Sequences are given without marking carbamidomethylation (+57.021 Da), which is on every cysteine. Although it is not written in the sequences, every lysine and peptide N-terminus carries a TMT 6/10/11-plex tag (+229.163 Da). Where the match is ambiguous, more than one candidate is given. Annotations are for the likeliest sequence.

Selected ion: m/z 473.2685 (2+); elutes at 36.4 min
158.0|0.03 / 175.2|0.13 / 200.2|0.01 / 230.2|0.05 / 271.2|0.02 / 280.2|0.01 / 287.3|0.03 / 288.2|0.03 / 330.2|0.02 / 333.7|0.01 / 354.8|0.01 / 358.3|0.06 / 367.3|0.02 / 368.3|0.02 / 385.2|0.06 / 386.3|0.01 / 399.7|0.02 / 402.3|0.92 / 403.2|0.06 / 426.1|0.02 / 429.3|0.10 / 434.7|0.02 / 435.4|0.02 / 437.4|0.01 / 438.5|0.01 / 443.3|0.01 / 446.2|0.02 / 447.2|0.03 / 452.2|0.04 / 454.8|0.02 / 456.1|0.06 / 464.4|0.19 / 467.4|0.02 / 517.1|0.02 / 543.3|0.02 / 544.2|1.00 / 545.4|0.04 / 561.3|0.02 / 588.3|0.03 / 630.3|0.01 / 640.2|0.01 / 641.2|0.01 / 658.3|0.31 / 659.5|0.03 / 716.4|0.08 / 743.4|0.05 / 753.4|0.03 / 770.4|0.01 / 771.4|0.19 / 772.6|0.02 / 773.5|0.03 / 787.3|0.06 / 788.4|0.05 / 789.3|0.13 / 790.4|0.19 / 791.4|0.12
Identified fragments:
175.2 → y1 +R
288.2 → y2 +L
402.3 → y3 +N
588.3 → y5 +AD
287.3 → b1 +G
358.3 → b2 +A
429.3 → b3 +A
544.2 → b4 +D
658.3 → b5 +N
771.4 → b6 +L
385.2 → y3-NH3
753.4 → b6-H2O
464.4 → p-H2O^2+
386.3 → y3-NH3 M+1
403.2 → y3 M+1
545.4 → b4 M+1
Peptide call: GAADNLR, probability 0.99
Molecular formula: C36[13C]4H69N12[15N]O13
Cleavages seen: 6 of 6
Taxon: Paratrimastix pyriformis
Order not fixed by the main ion series: none

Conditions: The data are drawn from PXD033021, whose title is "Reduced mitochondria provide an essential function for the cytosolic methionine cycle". Organism of origin: Paratrimastix pyriformis. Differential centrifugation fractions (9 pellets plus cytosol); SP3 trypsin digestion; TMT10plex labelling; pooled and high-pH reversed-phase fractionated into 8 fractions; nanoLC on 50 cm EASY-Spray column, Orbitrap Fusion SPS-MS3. Experimental condition: material: cells; tmt channels: differential centrifugation subcellular fractions (LOPIT). Protease: trypsin. MS2 spectra: CID, acquired on Orbitrap Fusion. The fragment scans are low resolution (about ±0.5 m/z).